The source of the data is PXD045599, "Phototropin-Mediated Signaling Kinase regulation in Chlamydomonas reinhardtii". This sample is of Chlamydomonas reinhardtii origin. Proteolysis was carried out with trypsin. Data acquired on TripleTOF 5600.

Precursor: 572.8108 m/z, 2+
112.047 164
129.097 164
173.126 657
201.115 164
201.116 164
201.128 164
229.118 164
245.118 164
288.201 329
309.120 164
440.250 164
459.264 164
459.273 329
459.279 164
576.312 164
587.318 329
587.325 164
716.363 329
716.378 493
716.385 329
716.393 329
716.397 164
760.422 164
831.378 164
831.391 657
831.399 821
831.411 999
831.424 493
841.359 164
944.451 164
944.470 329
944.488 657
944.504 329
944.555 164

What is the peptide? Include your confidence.
SLLDEQGNLR
P(correct): 99%

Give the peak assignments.
a2 173.126; y2 288.201; y4 459.264; y5 587.325; y6 716.363; y7 831.399; y8 944.488

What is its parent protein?
SART-1 family protein (CHLRE_03g156100v5, A0A2K3DW25), residues 174 to 183.